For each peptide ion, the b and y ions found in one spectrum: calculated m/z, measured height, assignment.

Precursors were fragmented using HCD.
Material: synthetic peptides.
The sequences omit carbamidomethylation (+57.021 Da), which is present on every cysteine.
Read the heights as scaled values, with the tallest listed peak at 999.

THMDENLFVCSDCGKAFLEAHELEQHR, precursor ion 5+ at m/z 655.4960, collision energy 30
add_peak(175.12, 105) y1; add_peak(239.11, 118) b2
add_peak(370.15, 102) b3; add_peak(421.18, 83) b7(2+)
add_peak(440.24, 36) y3; add_peak(474.74, 136) y7(2+)
add_peak(485.18, 88) b4; add_peak(510.25, 138) y8(2+)
add_peak(569.28, 90) y4; add_peak(574.78, 31) y9(2+)
add_peak(608.97, 38) y15(3+); add_peak(614.22, 118) b5
add_peak(631.32, 39) y10(2+); add_peak(647.31, 25) y16(3+)
add_peak(676.32, 203) y17(3+); add_peak(682.36, 211) y5
add_peak(704.85, 35) y11(2+); add_peak(728.27, 746) b6
add_peak(729.66, 999) y18(3+); add_peak(740.37, 136) y12(2+)
add_peak(762.68, 423) y19(3+); add_peak(811.41, 268) y6
add_peak(811.71, 223) y20(3+); add_peak(832.93, 136) y14(2+)
add_peak(841.35, 568) b7; add_peak(912.94, 91) y15(2+)
add_peak(948.46, 111) y7; add_peak(970.46, 124) y16(2+)
add_peak(988.42, 139) b8; add_peak(1013.97, 206) y17(2+)
add_peak(1019.50, 79) y8; add_peak(1093.99, 113) y18(2+)
add_peak(1148.54, 26) y9

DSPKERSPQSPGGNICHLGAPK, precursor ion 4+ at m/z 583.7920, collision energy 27
add_peak(147.11, 123) y1; add_peak(203.07, 77) b2
add_peak(244.17, 391) y2; add_peak(311.69, 58) y6(2+)
add_peak(372.22, 164) y4; add_peak(391.70, 77) y7(2+)
add_peak(407.55, 103) y12(3+); add_peak(448.24, 56) y8(2+)
add_peak(485.31, 113) y5; add_peak(505.27, 99) y9(2+)
add_peak(533.78, 999) y10(2+); add_peak(556.77, 116) b10(2+)
add_peak(562.29, 76) y11(2+); add_peak(592.64, 70) y17(3+)
add_peak(610.81, 130) y12(2+); add_peak(616.62, 145) b17(3+)
add_peak(622.37, 278) y6; add_peak(635.65, 66) y18(3+)
add_peak(654.31, 172) b18(3+); add_peak(654.33, 172) y13(2+)
add_peak(662.32, 134) b13(2+); add_peak(673.32, 155) b19(3+)
add_peak(697.00, 661) b20(3+); add_peak(710.70, 297) y20(3+)
add_peak(719.34, 493) b14(2+); add_peak(775.88, 221) b15(2+)
add_peak(782.40, 208) y7

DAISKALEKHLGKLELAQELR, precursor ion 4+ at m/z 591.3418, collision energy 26
add_peak(175.12, 73) y1; add_peak(187.07, 202) b2
add_peak(288.20, 224) y2; add_peak(300.16, 122) b3
add_peak(387.19, 48) b4; add_peak(417.25, 74) y3
add_peak(469.61, 596) y12(3+); add_peak(502.30, 67) b14(3+)
add_peak(512.31, 330) y13(3+); add_peak(545.30, 429) y4
add_peak(545.31, 429) b15(3+); add_peak(547.30, 49) b10(2+)
add_peak(578.84, 117) y10(2+); add_peak(583.01, 248) b16(3+)
add_peak(586.32, 85) b6; add_peak(603.85, 136) b11(2+)
add_peak(606.69, 183) b17(3+); add_peak(616.34, 275) y5
add_peak(616.69, 144) y16(3+); add_peak(635.38, 230) y11(2+)
add_peak(649.37, 115) b18(3+); add_peak(659.39, 202) y17(3+)
add_peak(688.40, 999) y18(3+); add_peak(692.39, 159) b19(3+)
add_peak(699.40, 67) b7; add_peak(703.91, 176) y12(2+)
add_peak(726.10, 330) y19(3+); add_peak(729.43, 143) y6
add_peak(752.95, 56) b14(2+); add_peak(817.47, 101) b15(2+)
add_peak(828.45, 137) b8; add_peak(924.54, 55) y16(2+)
add_peak(956.54, 115) b9

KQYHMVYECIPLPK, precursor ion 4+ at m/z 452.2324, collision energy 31
add_peak(147.11, 161) y1; add_peak(227.65, 132) y4(2+)
add_peak(244.17, 999) y2; add_peak(263.14, 31) b6(3+)
add_peak(344.67, 62) b5(2+); add_peak(357.25, 66) y3
add_peak(394.20, 146) b6(2+); add_peak(420.22, 19) b3
add_peak(454.30, 532) y4; add_peak(475.73, 156) b7(2+)
add_peak(540.25, 291) b8(2+); add_peak(557.28, 70) b4
add_peak(620.27, 82) b9(2+); add_peak(688.32, 81) b5
add_peak(787.39, 172) b6; add_peak(950.46, 44) b7
add_peak(1079.50, 89) b8

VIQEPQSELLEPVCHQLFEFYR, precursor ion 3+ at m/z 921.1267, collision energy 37
add_peak(175.12, 431) y1; add_peak(213.16, 522) b2
add_peak(341.22, 767) b3; add_peak(485.25, 448) y3
add_peak(614.29, 234) y4; add_peak(748.36, 486) y11(2+)
add_peak(761.36, 309) y5; add_peak(874.45, 505) y6
add_peak(1002.50, 465) y7; add_peak(1139.56, 277) y8
add_peak(1299.59, 265) y9; add_peak(1495.72, 999) y11
add_peak(1624.76, 271) y12; add_peak(1737.84, 180) y13

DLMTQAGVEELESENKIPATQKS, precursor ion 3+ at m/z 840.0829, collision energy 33
add_peak(106.05, 31) y1; add_peak(229.12, 716) b2
add_peak(234.14, 241) y2; add_peak(360.16, 119) b3
add_peak(362.20, 45) y3; add_peak(461.21, 116) b4
add_peak(463.25, 127) y4; add_peak(534.29, 68) y5
add_peak(631.34, 999) y6; add_peak(722.89, 75) y13(2+)
add_peak(744.43, 108) y7; add_peak(787.41, 110) y14(2+)
add_peak(851.93, 101) y15(2+); add_peak(929.97, 93) y17(2+)
add_peak(965.49, 233) y18(2+); add_peak(986.56, 70) y9
add_peak(1029.52, 95) y19(2+); add_peak(1080.04, 65) y20(2+)
add_peak(1202.64, 83) y11; add_peak(1331.68, 82) y12